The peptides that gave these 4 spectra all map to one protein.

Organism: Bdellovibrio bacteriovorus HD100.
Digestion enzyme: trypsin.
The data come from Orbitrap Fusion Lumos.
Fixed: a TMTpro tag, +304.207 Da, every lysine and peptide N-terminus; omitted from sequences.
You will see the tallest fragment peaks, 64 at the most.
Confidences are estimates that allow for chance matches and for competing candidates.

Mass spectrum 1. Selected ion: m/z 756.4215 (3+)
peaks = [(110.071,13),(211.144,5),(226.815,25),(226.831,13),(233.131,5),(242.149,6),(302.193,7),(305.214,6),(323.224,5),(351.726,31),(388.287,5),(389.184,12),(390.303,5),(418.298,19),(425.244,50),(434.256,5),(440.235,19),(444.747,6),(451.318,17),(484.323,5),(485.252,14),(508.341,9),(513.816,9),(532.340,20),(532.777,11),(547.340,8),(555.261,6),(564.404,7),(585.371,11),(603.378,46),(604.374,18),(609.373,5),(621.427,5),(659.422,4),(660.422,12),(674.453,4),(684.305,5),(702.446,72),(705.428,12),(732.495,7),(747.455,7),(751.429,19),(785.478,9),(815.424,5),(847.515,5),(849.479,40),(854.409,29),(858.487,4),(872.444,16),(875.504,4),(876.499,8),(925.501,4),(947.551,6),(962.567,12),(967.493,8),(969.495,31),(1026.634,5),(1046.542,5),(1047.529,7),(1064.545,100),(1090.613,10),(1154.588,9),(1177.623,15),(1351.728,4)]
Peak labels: immonium H = 110.071; IP internal = 211.144; IQ internal = 242.149; whole tag = 305.214; M[Oxidation]IQ internal = 389.184; a1 = 390.303; b1 = 418.298; y3 = 440.235; b2 = 532.340; y9^2 = 532.777; y4 = 555.261; b3-18 = 585.371; b3 = 603.378; a4 = 674.453; y5 = 684.305; b4 = 702.446; b5-64 = 785.478; b5 = 849.479; y7 = 854.409; b6 = 962.567; y8 = 967.493; y9-18 = 1046.542; y9 = 1064.545; b7 = 1090.613; y10 = 1177.623
Proposed sequence: LNAVM[Oxidation]IQIPIGLEDQHR
Chance of being right: 0.99

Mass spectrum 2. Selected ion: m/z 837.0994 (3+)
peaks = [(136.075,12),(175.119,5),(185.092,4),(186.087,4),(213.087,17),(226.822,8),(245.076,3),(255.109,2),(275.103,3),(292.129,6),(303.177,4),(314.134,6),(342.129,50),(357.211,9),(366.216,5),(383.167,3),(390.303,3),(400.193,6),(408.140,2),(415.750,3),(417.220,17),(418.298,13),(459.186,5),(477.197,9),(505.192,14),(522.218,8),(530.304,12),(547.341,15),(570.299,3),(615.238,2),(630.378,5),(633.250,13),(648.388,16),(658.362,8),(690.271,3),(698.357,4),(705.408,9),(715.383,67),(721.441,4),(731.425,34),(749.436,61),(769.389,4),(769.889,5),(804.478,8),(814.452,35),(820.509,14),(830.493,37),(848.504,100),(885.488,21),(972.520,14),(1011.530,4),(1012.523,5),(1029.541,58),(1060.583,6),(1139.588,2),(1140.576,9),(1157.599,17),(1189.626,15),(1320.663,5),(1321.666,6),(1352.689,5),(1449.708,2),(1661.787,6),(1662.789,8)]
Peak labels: immonium Y = 136.075; y1 = 175.119; PD-28 internal = 185.092; QG internal = 186.087; PD internal = 213.087; DE internal = 245.076; YQ internal = 292.129; y2 = 303.177; PDE internal = 342.129; a1 = 390.303; y3-17 = 400.193; DEY internal = 408.140; y3 = 417.220; b1 = 418.298; PDEY internal = 505.192; y4 = 530.304; b2 = 547.341; y11-18^2 = 570.299; b3-18 = 630.378; PDEYQ internal = 633.250; b3 = 648.388; y5 = 658.362; PDEYQG internal = 690.271; y6-17 = 698.357; y6 = 715.383; a4 = 721.441; b4-18 = 731.425; b4 = 749.436; y7 = 814.452; a5 = 820.509; b5-18 = 830.493; b5 = 848.504; y8 = 885.488; y9 = 972.520; y10-18 = 1011.530; y10-17 = 1012.523; y10 = 1029.541; b7 = 1060.583; y11-18 = 1139.588; y11-17 = 1140.576; y11 = 1157.599; b8 = 1189.626; y12 = 1320.663; y12 13C = 1321.666; b9 = 1352.689; y13 = 1449.708; y15 = 1661.787; y15 13C = 1662.789
Proposed sequence: LETTVPDEYQGSAVGQINQR
Chance of being right: 0.99

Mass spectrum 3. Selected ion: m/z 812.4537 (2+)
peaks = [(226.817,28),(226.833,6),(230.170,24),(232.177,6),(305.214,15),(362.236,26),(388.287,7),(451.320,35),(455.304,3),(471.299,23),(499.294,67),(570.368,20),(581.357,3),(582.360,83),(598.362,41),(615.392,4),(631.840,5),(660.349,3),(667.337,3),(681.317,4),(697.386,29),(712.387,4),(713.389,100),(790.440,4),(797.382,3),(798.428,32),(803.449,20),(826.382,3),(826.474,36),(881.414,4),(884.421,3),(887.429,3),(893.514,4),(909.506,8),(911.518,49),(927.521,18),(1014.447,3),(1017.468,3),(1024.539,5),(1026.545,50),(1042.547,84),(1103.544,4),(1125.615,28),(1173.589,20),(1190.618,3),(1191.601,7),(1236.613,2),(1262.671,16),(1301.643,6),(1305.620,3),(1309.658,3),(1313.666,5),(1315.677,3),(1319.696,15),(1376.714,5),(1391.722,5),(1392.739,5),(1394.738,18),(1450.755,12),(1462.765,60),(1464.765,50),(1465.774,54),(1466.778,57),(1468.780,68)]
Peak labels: whole tag = 305.214; b1 = 362.236; y1 = 451.320; a2 = 471.299; b2 = 499.294; a3 = 570.368; y2 = 582.360; b3 = 598.362; y8^2 = 631.840; y3 = 697.386; b4 = 713.389; y4 = 798.428; prec-18^2 = 803.449; b5 = 826.474; y5-18 = 893.514; b6-18 = 909.506; y5 = 911.518; b6 = 927.521; b7-18 = 1024.539; y6 = 1026.545; b7 = 1042.547; y7 = 1125.615; b8 = 1173.589; y8 = 1262.671
Proposed sequence: GHVDLTDMK
Chance of being right: 0.99

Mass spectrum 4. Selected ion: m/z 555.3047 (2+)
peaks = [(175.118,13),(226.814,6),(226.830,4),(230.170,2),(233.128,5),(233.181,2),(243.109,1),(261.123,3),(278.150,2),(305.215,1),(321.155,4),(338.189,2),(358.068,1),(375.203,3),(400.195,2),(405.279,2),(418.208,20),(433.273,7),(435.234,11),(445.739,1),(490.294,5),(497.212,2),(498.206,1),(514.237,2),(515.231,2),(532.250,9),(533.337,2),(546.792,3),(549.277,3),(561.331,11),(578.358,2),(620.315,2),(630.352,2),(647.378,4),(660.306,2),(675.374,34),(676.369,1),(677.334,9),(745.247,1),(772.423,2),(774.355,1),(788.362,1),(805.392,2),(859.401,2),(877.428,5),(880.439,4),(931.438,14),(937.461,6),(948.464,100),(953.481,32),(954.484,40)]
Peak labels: y1 = 175.118; GAN internal = 243.109; whole tag = 305.215; y2-17 = 321.155; a1 = 405.279; y3-17 = 418.208; b1 = 433.273; y3 = 435.234; b2 = 490.294; y4-17 = 532.250; a3 = 533.337; prec-17^2 = 546.792; y4 = 549.277; b3 = 561.331; y5 = 620.315; a4 = 647.378; y6-17 = 660.306; b4 = 675.374; y6 = 677.334; b5 = 772.423
Proposed sequence: QGANPYR
Chance of being right: 0.99

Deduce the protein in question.
Elongation factor G 2 (fusA2, Q6MP77).

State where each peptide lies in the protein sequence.
QGANPYR (143-149), LNAVMIQIPIGLEDQHR (160-176), GHVDLTDMK (177-185), LETTVPDEYQGSAVGQINQR (610-629).

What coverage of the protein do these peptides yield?
The peptides cover 53 of the 702 residues, i.e. 8%.